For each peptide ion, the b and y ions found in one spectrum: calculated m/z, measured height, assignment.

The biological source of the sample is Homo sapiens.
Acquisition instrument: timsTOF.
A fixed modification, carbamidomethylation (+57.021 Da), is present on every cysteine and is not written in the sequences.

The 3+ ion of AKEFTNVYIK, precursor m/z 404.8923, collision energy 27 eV
260.197(85) "y2", 329.182(83) "b3", 423.260(91) "y3", 476.250(10) "b4", 522.329(53) "y4", 577.298(66) "b5",
636.372(100) "y5", 691.341(93) "b6", 737.419(84) "y6"

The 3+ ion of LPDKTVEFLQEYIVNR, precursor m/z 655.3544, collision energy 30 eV
501.314(65) "y4", 522.292(100) "b9^2+", 664.378(71) "y5", 783.425(43) "b7", 793.420(49) "y6", 921.479(93) "y7",
925.986(90) "y15^2+", 930.493(26) "b8", 1043.577(26) "b9"

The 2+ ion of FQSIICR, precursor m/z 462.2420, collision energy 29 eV
276.134(38) "b2", 335.150(41) "y2", 448.234(28) "y3", 476.250(49) "b4", 561.318(48) "y4", 648.350(100) "y5",
776.408(53) "y6"

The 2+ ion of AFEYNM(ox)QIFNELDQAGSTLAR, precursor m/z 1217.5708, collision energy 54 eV
219.113(54) "b2", 604.341(44) "y6", 675.378(35) "y7", 772.297(26) "b6", 803.437(54) "y8", 900.356(100) "b7",
1013.440(48) "b8", 1031.548(48) "y10", 1274.634(47) "y12"

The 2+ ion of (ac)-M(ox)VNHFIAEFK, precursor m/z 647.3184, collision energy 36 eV
294.181(47) "y2", 494.261(62) "y4", 607.345(37) "y5", 754.413(50) "y6", 891.472(34) "y7", 1005.515(100) "y8"

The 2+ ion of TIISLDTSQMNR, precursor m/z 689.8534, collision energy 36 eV
289.162(57) "y2", 328.223(65) "b3", 415.255(41) "b4", 420.202(47) "y3", 548.261(50) "y4", 635.293(68) "y5",
643.366(59) "b6", 736.341(71) "y6", 744.414(43) "b7", 851.368(85) "y7", 959.504(30) "b9", 964.452(43) "y8",
1051.484(100) "y9", 1164.568(48) "y10"